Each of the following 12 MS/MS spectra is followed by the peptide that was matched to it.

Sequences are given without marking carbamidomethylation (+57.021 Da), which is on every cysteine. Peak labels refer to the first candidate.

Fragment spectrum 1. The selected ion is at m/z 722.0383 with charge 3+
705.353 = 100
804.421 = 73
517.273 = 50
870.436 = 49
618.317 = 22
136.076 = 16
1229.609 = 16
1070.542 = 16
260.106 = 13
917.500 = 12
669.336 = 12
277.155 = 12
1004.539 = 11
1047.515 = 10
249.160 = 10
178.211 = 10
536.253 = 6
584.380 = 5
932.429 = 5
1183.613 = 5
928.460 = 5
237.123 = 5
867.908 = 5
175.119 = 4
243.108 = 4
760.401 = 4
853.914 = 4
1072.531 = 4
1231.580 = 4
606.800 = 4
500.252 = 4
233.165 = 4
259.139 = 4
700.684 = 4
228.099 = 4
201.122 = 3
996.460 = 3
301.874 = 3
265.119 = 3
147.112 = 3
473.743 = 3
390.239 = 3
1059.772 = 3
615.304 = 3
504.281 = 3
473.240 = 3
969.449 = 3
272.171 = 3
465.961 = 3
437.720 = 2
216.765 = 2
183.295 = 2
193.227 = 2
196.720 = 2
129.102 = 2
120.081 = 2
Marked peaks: 705.35 is y7; 804.42 is y8; 517.27 is y5; 618.32 is y6; 136.08 is imm Y; 917.50 is y9; 277.16 is b2; 1004.54 is y10; 249.16 is a2; 928.46 is b8-NH3; 175.12 is y1; 243.11 is int(NQ); 760.40 is b6; 259.14 is y5^2; 201.12 is int(SL); 390.24 is b3; 504.28 is b4
Candidate peptides: {"YLLNQQNAGSASLVSTPSASR": "high, 99%"}
Modifications: none
Precursor error: +0.5 ppm
Protein match: Nucleosome-remodeling factor subunit NURF301 isoform X1 (LOC113508019, A0A7E5X274)
Measured neutral mass: 2163.093 Da

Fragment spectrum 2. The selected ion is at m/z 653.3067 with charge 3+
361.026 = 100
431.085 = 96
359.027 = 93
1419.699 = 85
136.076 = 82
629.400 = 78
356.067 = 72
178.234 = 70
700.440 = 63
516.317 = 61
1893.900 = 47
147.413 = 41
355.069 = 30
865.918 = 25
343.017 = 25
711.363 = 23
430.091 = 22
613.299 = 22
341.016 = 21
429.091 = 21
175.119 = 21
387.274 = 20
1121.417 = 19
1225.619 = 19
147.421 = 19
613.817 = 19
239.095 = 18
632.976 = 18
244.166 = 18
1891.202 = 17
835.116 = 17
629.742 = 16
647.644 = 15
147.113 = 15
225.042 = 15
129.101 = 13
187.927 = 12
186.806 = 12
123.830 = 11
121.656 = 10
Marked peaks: 1419.70 is y13; 136.08 is imm Y; 629.40 is y5; 700.44 is y6; 516.32 is y4; 175.12 is y1; 387.27 is y3; 1121.42 is b10; 1225.62 is y11; 629.74 is b11^2; 647.64 is p-NH3^3
Candidate peptides: {"YDM(ox)LGHSGEDHALELVR": "high, 99%"}
Modifications: oxidation on M3
Precursor error: -0.9 ppm
Protein match: von Willebrand factor A domain-containing protein 8 (LOC113501696, A0A7E5WDE9)
Measured neutral mass: 1956.898 Da

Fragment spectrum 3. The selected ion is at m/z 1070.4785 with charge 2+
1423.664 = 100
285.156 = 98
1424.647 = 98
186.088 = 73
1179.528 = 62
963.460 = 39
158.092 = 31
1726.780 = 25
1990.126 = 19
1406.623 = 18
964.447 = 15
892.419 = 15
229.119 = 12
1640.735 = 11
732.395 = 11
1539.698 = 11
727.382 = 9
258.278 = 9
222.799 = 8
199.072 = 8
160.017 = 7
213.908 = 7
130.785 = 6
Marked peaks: 1423.66 is y12; 285.16 is b3; 186.09 is b2; 1179.53 is y10; 963.46 is y8; 158.09 is a2; 1726.78 is y15; 1406.62 is y12-NH3; 892.42 is y7; 229.12 is int(VE); 732.40 is y6
Candidate peptides: {"NAVESTDPFSEACTQNLEK": "fairly high, 90%"}
Modifications: only the fixed ones
Precursor error: -0.1 ppm
Protein match: Phosphoinositide 3-kinase adapter protein 1 isoform X1 (LOC113497785, A0A7E5VY85)
Measured neutral mass: 2138.942 Da

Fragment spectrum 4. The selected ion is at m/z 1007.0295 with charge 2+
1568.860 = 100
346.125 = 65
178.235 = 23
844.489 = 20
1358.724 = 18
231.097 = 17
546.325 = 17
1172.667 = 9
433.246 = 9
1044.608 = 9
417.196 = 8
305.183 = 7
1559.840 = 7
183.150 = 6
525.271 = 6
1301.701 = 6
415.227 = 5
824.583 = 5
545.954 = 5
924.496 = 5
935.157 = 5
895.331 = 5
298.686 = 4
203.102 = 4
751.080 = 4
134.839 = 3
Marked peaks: 1568.86 is y15; 346.13 is b3; 844.49 is y8; 1358.72 is y13; 231.10 is b2; 546.33 is y5; 1172.67 is y11; 433.25 is y4; 1044.61 is y10; 305.18 is y3; 525.27 is int(PLGEQ); 1301.70 is y12; 415.23 is y4-H2O; 203.10 is a2
Candidate peptides: {"TEDVPLGEQTVAQVLQSAK": "high, 99%"}
Modifications: none
Precursor error: +0.9 ppm
Measured neutral mass: 2012.044 Da

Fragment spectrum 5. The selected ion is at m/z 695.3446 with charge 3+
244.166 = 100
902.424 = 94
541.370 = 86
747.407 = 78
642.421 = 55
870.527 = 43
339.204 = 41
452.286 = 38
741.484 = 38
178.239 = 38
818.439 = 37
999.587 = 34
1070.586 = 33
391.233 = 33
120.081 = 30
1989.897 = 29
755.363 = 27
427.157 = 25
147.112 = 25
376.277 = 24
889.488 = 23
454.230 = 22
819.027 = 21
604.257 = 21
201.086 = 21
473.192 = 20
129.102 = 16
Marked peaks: 244.17 is y2; 747.41 is y6; 339.20 is int(PIQ); 818.44 is y7; 391.23 is y3; 120.08 is imm F; 147.11 is y1; 889.49 is y8; 454.23 is int(PIQD); 129.10 is y1-H2O
Candidate peptides: {"(ac)-AGPIQDVVEEDAADLQFPK": "fairly high, 90%"}
Modifications: acetylation on the N-terminus
Precursor error: +0.5 ppm
Protein match: DNA-directed RNA polymerase II subunit RPB4 (LOC118268732, A0A2H1UZV5)
Measured neutral mass: 2083.012 Da

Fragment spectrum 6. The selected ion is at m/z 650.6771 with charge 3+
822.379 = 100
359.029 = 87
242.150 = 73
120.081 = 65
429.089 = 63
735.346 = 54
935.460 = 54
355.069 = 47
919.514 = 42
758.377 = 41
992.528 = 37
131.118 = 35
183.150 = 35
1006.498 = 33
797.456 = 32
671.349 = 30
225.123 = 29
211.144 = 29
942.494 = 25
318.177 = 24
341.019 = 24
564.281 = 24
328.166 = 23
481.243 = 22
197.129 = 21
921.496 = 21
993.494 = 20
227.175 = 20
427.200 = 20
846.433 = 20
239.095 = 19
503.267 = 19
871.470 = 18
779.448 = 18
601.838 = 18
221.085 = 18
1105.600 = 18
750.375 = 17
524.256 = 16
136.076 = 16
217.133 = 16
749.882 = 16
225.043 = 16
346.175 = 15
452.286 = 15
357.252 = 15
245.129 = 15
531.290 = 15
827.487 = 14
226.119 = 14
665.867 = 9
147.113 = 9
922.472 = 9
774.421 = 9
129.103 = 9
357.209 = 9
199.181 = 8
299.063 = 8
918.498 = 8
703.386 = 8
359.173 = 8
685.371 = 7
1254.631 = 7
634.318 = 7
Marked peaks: 822.38 is y8; 242.15 is b2; 120.08 is imm F; 735.35 is y7; 935.46 is y9; 758.38 is y8-CH4SO; 1006.50 is y10; 797.46 is b7; 671.35 is y7-CH4SO; 225.12 is b2-NH3; 564.28 is int(PFTFA); 328.17 is int(PFT-H2O); 846.43 is y16-NH3^2; 871.47 is y9-CH4SO; 779.45 is b7-H2O; 346.18 is int(PFT); 452.29 is b4; 531.29 is y5; 147.11 is y1; 129.10 is y1-H2O; 703.39 is int(PLPFTF)
Candidate peptides: {"LQPLPFTFALSGM(ox)ANQAK": "high, 99%"}
Modifications: oxidation on M13
Precursor error: +0.7 ppm
Measured neutral mass: 1949.009 Da

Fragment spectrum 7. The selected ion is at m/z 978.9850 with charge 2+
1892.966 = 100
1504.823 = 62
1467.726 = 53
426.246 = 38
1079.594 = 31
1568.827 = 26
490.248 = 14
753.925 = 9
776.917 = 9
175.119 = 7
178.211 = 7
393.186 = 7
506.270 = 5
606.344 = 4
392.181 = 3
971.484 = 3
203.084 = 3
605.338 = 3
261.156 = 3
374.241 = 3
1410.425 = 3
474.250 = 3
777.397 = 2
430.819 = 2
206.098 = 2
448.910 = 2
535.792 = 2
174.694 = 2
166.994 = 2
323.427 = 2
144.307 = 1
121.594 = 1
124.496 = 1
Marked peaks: 1504.82 is y13-CH4SO; 1467.73 is b13; 426.25 is y4-CH4SO; 1568.83 is y13; 490.25 is y4; 175.12 is y1; 393.19 is y3; 203.08 is b2
Candidate peptides: {"AMADPEVQQILRDPAM(ox)R": "fairly high, 90%"}
Modifications: oxidation on M16
Precursor error: -0.1 ppm
Measured neutral mass: 1955.955 Da

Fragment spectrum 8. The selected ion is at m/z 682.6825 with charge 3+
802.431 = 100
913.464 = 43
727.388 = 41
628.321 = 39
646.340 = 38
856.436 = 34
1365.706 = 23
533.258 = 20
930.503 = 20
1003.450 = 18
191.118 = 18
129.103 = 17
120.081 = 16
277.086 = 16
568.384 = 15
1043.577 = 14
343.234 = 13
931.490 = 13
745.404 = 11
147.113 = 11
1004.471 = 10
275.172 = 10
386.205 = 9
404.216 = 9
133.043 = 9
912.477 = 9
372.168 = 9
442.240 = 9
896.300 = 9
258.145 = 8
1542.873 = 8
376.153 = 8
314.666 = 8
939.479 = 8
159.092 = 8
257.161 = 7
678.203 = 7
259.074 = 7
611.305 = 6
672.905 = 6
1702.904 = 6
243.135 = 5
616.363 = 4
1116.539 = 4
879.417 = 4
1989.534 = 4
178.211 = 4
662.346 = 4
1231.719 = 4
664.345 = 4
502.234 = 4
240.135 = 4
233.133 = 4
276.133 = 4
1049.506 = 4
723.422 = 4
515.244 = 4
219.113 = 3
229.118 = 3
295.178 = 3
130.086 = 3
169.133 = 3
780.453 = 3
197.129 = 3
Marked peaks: 802.43 is y7; 913.46 is y8-NH3; 727.39 is b6; 628.32 is b5; 646.34 is y5; 856.44 is b7; 533.26 is y4; 930.50 is y8; 1003.45 is b8; 129.10 is y1-H2O; 120.08 is b2-H2O^2; 277.09 is int(EM(ox)); 1043.58 is y9; 745.40 is y6; 147.11 is y1; 275.17 is y2; 386.21 is y3-H2O; 404.22 is y3; 912.48 is y8-H2O; 372.17 is int(NAW); 442.24 is b4; 258.15 is y2-NH3; 376.15 is int(VEM(ox)); 314.67 is b5^2; 159.09 is imm W; 257.16 is b2; 259.07 is int(EM(ox)-H2O); 611.31 is b5-NH3; 243.14 is int(LE); 1116.54 is b9; 502.23 is b8^2; 240.14 is b2-NH3; 515.24 is y4-H2O; 229.12 is int(VE); 130.09 is y1-NH3
Candidate peptides: {"KQNAWVEM(ox)LQGVLEEQK": "high, 99%"}
Modifications: oxidation on M8
Precursor error: +0.2 ppm
Protein match: Cell growth-regulating nucleolar protein (LOC113495297, A0A7E5VN62)
Measured neutral mass: 2045.026 Da

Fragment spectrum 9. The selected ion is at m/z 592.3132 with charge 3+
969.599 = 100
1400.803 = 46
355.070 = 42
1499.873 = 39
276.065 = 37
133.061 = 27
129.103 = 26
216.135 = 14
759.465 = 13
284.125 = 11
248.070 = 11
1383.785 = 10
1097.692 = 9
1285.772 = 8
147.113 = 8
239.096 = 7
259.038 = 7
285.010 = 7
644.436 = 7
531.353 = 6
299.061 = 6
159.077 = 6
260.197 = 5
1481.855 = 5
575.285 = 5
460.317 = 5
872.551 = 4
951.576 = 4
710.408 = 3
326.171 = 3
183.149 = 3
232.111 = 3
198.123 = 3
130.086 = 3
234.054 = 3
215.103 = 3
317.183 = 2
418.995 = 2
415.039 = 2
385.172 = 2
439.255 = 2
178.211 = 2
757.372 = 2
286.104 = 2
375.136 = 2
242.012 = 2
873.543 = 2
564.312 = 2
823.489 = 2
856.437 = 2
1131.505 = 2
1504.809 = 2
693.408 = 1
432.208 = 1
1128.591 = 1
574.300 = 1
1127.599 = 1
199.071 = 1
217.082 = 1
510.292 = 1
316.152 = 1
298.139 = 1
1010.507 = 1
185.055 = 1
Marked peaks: 969.60 is y9; 1400.80 is y13; 1499.87 is y14; 276.07 is b2; 129.10 is y1-H2O; 216.14 is int(SK); 759.47 is y7; 248.07 is a2; 1383.79 is y13-NH3; 1097.69 is y10; 1285.77 is y12; 147.11 is y1; 644.44 is y6; 531.35 is y5; 159.08 is int(AS); 260.20 is y2; 1481.86 is y14-H2O; 460.32 is y4; 872.55 is y8; 951.58 is y9-H2O; 326.17 is int(PID); 198.12 is int(SK-H2O); 130.09 is y1-NH3; 215.10 is int(VD); 317.18 is int(TSK); 439.26 is int(PIDI); 375.14 is b3; 1131.51 is b10; 432.21 is int(DTSK); 199.07 is int(DT-H2O); 217.08 is int(DT); 510.29 is int(PIDIA); 316.15 is int(VDT); 298.14 is int(VDT-H2O)
Candidate peptides: {"DCVDTSKPIDIASLIK": "high, 99%"}
Modifications: only the fixed ones
Precursor error: -0.3 ppm
Protein match: Large ribosomal subunit protein uL15m (LOC113493479, A0A7E5VG64)
Measured neutral mass: 1773.918 Da

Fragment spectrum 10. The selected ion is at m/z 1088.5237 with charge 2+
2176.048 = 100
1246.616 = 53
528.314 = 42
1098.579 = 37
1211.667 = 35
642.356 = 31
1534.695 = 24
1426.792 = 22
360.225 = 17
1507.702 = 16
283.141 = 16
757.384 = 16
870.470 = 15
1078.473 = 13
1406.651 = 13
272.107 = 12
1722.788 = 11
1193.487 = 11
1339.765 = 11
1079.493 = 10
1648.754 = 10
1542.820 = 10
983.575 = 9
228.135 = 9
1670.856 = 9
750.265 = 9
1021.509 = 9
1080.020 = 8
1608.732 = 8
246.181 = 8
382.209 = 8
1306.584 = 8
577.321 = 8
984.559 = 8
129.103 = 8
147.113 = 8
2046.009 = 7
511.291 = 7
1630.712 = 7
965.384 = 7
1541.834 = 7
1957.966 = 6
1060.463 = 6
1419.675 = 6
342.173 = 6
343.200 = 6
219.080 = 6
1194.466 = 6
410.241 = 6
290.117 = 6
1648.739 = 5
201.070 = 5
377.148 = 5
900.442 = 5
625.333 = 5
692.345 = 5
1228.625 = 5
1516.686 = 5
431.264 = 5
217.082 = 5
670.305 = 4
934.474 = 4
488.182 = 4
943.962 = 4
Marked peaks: 2176.05 is p; 528.31 is y5; 1098.58 is y10; 1211.67 is y11; 642.36 is y6; 1534.70 is b14; 1426.79 is y13; 360.23 is y3; 283.14 is int(NPA); 757.38 is y7; 870.47 is y8; 1078.47 is b10; 272.11 is b3-H2O; 1193.49 is b11; 1339.77 is y12; 1670.86 is y15; 750.27 is b7; 1080.02 is p-NH3^2; 246.18 is y2; 382.21 is int(PANV); 1306.58 is b12; 129.10 is y1-H2O; 147.11 is y1; 511.29 is y5-NH3; 1630.71 is b15-H2O; 965.38 is b9; 1541.83 is y14; 1957.97 is y18; 1060.46 is b10-H2O; 1419.68 is b13; 343.20 is y3-NH3; 219.08 is b2; 290.12 is b3; 1648.74 is b15; 201.07 is b2-H2O; 377.15 is b4; 625.33 is y6-NH3; 1516.69 is b14-H2O; 431.26 is y4; 217.08 is int(SE); 488.18 is b5-H2O; 943.96 is y17^2
Candidate peptides: {"MSASEEDSKIDLLDNPANVK": "high, 99%"}
Modifications: none
Precursor error: -1.7 ppm
Measured neutral mass: 2175.033 Da

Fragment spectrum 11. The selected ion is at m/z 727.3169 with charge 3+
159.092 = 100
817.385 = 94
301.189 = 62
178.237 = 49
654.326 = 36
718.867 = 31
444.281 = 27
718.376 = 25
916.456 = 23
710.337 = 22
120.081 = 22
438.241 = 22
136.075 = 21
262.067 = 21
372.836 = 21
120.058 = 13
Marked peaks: 159.09 is imm W; 817.39 is y7; 301.19 is y3; 654.33 is y6; 916.46 is y8; 120.08 is imm F; 438.24 is y4; 136.08 is imm Y
Candidate peptides: {"FPDDSWESNWVYSEHPGK": "fairly high, 90%"}
Modifications: none
Precursor error: +0.3 ppm
Measured neutral mass: 2178.929 Da

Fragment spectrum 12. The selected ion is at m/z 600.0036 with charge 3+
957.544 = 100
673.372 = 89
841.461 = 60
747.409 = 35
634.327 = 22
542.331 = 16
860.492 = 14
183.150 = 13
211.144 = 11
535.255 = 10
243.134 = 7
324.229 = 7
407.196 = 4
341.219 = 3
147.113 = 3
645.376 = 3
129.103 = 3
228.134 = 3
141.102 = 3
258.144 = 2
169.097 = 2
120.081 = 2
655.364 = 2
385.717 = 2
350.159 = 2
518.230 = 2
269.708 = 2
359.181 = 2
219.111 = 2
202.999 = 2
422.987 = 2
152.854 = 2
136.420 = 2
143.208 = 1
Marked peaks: 957.54 is y8; 673.37 is b7; 841.46 is b9; 747.41 is y6; 634.33 is y5; 542.33 is b6; 860.49 is y7; 183.15 is int(PL-CO); 211.14 is int(PL); 535.26 is y4; 324.23 is int(PLL); 407.20 is y3; 341.22 is int(LVQ); 147.11 is y1; 645.38 is a7; 129.10 is y1-H2O; 228.13 is int(VQ); 258.14 is y2-H2O; 169.10 is b2-NH3; 655.36 is b7-H2O; 385.72 is b8^2; 518.23 is y4-NH3
Candidate peptides: {"KGSVLGMPAPLLVQMEK": "high, 99%"}
Modifications: none
Precursor error: -0.2 ppm
Protein match: GAS2-like protein pickled eggs (LOC113494588, A0A7E5VKK4)
Measured neutral mass: 1796.989 Da

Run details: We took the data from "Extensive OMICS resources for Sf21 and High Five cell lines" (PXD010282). Species listed for the study: Spodoptera frugiperda and Trichoplusia ni. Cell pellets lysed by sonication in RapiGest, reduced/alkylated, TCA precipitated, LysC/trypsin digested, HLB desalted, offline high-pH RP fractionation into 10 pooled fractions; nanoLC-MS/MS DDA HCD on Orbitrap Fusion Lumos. Digestion was done with trypsin. Note that fragments of known charge are reported as if singly charged.